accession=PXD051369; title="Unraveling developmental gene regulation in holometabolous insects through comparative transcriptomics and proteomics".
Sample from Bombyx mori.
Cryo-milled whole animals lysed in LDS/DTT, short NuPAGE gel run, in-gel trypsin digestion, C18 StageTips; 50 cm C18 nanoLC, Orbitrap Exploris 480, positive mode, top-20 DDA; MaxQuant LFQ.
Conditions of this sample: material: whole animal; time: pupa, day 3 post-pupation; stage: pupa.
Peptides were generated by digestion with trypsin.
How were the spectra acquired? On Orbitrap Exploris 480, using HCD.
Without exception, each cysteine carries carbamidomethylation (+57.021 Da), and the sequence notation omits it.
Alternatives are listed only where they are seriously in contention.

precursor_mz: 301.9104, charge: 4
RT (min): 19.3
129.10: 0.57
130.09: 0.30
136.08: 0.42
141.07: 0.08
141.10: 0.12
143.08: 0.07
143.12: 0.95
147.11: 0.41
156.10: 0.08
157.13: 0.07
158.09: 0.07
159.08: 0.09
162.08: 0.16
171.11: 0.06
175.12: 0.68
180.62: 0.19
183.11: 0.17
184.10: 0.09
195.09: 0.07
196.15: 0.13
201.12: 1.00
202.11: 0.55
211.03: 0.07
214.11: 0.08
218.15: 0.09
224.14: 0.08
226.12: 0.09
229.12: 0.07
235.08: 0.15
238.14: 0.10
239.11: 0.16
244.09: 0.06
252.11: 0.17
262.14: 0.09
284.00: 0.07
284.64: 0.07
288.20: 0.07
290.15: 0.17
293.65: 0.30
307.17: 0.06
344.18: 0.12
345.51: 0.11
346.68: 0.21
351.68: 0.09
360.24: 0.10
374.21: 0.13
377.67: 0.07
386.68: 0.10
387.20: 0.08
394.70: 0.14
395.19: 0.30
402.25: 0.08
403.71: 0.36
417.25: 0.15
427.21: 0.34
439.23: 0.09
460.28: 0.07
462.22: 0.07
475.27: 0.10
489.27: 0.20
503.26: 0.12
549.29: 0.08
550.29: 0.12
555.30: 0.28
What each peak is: 175.12 [y1+] | 290.15 [y2+] | 427.21 [y3+] | 214.11 [y3++] | 555.30 [y4+] | 346.68 [y5++] | 403.71 [y6++] | 307.17 [y7+++] | 345.51 [y8+++] | 171.11 [b2+] | 344.18 [b9+++] | 158.09 [y1-NH3+] | 394.70 [y6-H2O++] | 395.19 [y6-NH3++] | 143.12 [a2+]
Best match: GIDINHKHDR
ID confidence: near certain, 99%
Competing matches: none in contention
Modifications: none | Theoretical neutral mass: 1203.6109 Da | Cleavages seen: 8 of 9 | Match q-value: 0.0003 | Stretches of unproven order: G1-I2